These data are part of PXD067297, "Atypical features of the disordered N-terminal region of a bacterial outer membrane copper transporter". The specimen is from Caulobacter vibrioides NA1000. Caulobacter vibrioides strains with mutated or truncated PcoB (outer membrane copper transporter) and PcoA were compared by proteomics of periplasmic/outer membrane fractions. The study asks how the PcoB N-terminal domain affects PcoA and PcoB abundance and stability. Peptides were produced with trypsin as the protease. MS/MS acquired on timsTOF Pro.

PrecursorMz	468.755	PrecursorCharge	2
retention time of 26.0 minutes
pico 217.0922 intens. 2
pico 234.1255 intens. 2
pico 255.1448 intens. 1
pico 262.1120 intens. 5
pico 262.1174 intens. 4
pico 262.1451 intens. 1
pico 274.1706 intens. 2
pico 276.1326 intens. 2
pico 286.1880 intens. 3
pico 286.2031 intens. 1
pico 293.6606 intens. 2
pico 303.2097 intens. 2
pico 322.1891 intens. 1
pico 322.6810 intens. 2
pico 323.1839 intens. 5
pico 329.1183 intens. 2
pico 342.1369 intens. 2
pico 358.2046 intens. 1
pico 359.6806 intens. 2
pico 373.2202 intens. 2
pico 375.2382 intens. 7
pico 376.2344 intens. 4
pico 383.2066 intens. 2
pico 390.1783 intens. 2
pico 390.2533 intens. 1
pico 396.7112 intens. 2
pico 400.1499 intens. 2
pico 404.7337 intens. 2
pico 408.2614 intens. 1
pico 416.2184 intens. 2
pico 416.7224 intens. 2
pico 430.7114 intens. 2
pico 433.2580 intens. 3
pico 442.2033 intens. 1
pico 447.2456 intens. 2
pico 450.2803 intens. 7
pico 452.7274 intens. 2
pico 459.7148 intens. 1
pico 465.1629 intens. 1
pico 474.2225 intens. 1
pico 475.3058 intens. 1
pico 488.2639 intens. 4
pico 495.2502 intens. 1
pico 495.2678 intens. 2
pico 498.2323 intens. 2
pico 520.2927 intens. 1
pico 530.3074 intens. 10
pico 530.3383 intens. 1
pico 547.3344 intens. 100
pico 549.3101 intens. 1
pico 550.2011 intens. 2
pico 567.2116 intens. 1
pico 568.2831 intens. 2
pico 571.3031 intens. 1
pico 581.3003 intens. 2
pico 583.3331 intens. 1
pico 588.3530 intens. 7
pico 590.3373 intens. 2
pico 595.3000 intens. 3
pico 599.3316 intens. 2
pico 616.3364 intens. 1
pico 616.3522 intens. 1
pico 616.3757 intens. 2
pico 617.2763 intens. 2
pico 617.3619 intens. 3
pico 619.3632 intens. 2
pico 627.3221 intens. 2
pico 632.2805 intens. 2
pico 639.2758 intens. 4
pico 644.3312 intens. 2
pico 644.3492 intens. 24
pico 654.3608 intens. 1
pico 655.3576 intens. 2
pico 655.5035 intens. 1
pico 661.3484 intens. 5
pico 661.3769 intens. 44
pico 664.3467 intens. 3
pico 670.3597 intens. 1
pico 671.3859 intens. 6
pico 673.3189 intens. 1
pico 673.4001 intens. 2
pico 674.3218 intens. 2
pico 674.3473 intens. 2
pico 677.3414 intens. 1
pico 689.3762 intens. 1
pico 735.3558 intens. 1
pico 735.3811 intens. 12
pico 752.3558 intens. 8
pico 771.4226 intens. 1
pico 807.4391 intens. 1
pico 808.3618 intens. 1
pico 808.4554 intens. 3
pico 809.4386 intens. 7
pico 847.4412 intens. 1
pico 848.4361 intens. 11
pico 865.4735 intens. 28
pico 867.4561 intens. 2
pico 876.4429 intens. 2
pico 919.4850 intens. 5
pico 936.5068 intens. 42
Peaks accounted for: 547.3344 = y4, 661.3769 = y5, 936.5068 = precursor, 865.4735 = y7, 644.3492 = y5-NH3, 848.4361 = y7-NH3, 530.3074 = y4-NH3, 450.2803 = y3, 262.1174 = internal FN, 808.4554 = y6, 286.1880 = y2-NH3, 433.2580 = y3-NH3, 390.1783 = b4, 276.1326 = b3, 274.1706 = y4++, 322.6810 = y5-NH3++, 303.2097 = y2, 234.1255 = internal FN-CO, 373.2202 = internal PFK, 404.7337 = y6++, 617.2763 = b6-NH3
Candidate: AGFNPFKR
Estimated probability: 0.99
Modified residues: none
Theoretical neutral mass: 935.4977 Da
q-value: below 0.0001
Protein match: DUF3576 domain-containing protein (CCNA_03864, A0A0H3CEJ8)
Location: 48-55
Species: Caulobacter vibrioides
Precursor neutral mass: 935.495 Da
Stretches of unproven order: K7-R8